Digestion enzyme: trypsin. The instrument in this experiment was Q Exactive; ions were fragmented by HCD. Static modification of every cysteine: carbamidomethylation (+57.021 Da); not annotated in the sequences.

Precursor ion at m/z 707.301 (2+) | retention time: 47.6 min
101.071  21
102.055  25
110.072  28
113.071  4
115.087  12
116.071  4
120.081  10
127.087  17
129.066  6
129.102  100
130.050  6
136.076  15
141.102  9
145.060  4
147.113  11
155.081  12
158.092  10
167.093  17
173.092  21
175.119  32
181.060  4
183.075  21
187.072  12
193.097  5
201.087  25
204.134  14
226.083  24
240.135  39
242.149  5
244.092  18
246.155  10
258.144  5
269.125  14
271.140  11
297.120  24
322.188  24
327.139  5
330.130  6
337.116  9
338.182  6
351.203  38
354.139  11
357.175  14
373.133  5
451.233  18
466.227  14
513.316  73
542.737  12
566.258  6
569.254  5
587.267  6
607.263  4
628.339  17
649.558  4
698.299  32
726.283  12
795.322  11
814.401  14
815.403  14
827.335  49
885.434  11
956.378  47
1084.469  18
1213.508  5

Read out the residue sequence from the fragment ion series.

A neutral mass of 1412.587 Da follows from the precursor at m/z 707.301 with charge 2+.

y ladder, starting at 19.018 for water plus a proton, read from the C-terminus:
y1 175.119: +156.101 = R
y2 322.188: +147.069 = F
y3 451.233: +129.045 = E
y4 566.258: +115.025 = D
y5 726.283: +160.025 = C(+57.02)
y6 827.335: +101.052 = T
y7 956.378: +129.043 = E
y8 1084.469: +128.091 = K
y9 1213.508: +129.039 = E
Remainder from the last y ion to MH+: 200.09 = possibly A + E (order not shown)

b series | from N-terminus | start H+ (1.007):
b2 201.087: +200.080 = possibly A + E (order not shown)
b3 330.130: +129.043 = E
b5 587.267: +257.137 = possibly E + K, or R + T (order not shown)

From these steps alone: [gap 200.080]EKETCDEFR.

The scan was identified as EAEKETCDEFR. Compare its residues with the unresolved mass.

Gap 200.080 -> EA (200.080)
The peptide's calculated mass is 1412.588 Da.

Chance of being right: 0.99
What each peak is: 175.119 is y1, 322.188 is y2, 451.233 is y3, 566.258 is y4, 726.283 is y5, 827.335 is y6, 956.378 is y7, 1084.469 is y8, 542.737 is y8 2+, 1213.508 is y9, 607.263 is y9 2+, 201.087 is b2, 330.130 is b3, 587.267 is b5, 158.092 is y1-NH3, 183.075 is b2-H2O, 569.254 is b5-H2O, 102.055 is a1, 173.092 is a2, 698.299 is prec-H2O 2+, 120.081 is imm F